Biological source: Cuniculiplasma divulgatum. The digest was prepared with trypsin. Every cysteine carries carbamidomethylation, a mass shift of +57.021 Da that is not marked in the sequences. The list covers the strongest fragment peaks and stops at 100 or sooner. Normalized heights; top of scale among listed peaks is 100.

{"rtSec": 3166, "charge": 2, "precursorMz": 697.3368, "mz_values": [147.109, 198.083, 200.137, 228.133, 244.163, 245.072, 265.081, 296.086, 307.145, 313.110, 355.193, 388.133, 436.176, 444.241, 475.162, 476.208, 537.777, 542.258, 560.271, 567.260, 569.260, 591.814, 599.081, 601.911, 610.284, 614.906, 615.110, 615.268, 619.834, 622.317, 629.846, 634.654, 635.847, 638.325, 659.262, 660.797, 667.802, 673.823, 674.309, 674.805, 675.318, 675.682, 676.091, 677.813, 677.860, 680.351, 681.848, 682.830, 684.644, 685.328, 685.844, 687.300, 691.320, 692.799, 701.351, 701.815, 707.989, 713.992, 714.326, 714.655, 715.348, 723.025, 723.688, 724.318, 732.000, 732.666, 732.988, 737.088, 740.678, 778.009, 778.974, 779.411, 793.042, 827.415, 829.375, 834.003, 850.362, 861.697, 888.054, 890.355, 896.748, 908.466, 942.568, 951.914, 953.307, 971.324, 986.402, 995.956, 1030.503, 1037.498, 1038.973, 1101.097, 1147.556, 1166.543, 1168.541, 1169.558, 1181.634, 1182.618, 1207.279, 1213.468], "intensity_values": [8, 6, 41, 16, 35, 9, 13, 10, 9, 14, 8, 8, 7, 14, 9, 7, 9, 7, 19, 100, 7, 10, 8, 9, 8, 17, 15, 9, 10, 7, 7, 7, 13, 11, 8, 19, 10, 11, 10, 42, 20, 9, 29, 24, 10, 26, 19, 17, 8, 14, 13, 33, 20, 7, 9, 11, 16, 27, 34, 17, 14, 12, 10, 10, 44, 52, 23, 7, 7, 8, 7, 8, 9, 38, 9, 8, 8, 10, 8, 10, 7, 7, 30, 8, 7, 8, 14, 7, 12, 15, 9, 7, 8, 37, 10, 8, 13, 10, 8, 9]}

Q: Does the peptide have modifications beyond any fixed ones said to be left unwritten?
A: No modifications to list.

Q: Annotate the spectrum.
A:
* 307.145 = y2
* 567.260 = y4
* 680.351 = y5
* 779.411 = y6
* 908.466 = y7
* 1037.498 = y8
* 1166.543 = y9
* 228.133 = b2
* 615.268 = b5
* 714.326 = b6
* 827.415 = b7
* 200.137 = a2
* 388.133 = EEE internal

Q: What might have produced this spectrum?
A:
* NIEEEVIPYCK, almost certain, 99%